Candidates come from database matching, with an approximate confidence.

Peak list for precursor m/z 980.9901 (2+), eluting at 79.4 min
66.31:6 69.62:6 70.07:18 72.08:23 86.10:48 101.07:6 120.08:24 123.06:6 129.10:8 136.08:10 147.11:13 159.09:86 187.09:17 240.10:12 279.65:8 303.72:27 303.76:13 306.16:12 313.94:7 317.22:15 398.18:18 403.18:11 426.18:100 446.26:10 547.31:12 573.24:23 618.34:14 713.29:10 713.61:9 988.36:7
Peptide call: (-17.03)-QQWFSAAEAEVLATEGLK, 0.90
Formula: C89H133N21O29
Precursor error: +4.0 ppm
Bond coverage: 8 of 17
Protein match: Phosphoketolase (FTRO_0080320, A0A3F3H105)
Residues: 608-625
Neutral mass: 1959.966 Da
Stretches of unproven order: Q1-Q2, S5-L12, G16-L17
Peaks accounted for:
imm(V)	72.08
imm(L/I)	86.10
imm(Q)	101.07
imm(F)	120.08
y1-H2O	129.10
y1	147.11
imm(W)	159.09
b2	240.10
y3	317.22
a3	398.18
b3	426.18
y4	446.26
y5	547.31
b4	573.24
y6	618.34
b6-H2O	713.29

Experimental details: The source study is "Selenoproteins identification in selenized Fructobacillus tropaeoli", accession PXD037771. The sample analysed here came from Fructobacillus tropaeoli. Cell-free extract separated by SEC (Superdex 200) with ICP-MS detection of Se; main peak collected, reduced (DTT), alkylated (iodoacetamide), trypsin digested on filter; nanoLC C18 90 min gradient, Q Exactive HF MS/MS. Proteolytic enzyme: trypsin. The spectra come from Q Exactive HF, and fragmentation was by HCD.